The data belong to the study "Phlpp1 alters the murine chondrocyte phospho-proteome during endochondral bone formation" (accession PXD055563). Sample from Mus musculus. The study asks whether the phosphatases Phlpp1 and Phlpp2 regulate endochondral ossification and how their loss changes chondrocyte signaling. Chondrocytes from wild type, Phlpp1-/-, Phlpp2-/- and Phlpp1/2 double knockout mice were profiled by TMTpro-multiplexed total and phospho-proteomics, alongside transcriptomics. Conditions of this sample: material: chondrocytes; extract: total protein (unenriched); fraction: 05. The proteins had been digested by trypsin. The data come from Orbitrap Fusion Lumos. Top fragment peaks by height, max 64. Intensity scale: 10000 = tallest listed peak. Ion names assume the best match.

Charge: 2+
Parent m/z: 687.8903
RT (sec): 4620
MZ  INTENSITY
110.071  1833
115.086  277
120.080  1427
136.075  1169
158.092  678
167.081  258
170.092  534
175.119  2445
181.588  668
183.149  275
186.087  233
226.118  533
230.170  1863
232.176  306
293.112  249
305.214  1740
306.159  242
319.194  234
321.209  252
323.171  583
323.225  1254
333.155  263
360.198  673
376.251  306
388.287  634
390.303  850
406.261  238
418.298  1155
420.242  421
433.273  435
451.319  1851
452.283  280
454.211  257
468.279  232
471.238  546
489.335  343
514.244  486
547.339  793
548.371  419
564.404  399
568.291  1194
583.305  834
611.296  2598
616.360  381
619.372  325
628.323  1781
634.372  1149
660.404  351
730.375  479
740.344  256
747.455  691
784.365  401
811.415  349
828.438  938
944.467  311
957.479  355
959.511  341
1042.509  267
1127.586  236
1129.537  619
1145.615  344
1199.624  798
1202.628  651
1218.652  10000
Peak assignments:
y1 +R: 175.12
y2 +M: 306.16
y5 +PPQ: 628.32
y7 +SL: 828.44
y8 +E: 957.48
b1 +(tmtpro)-L: 418.30
b2 +E: 547.34
b3 +S: 634.37
b4 +L: 747.46
y1-NH3: 158.09
y4-NH3: 514.24
y5-NH3: 611.30
y7-NH3: 811.42
b3-H2O: 616.36
a1: 390.30
internal-PPQ: 323.17
internal-PPQM: 454.21
whole tag: 305.21
Possible sequences:
- (tmtpro)-LESLPPQMR, probability 99%
Modifications: a TMTpro tag on the N-terminus | Calculated mass: 1373.7662 Da | Backbone bonds with an ion: 6 of 8 | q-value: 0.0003 | Species: Mus musculus | Measured neutral mass: 1373.766 Da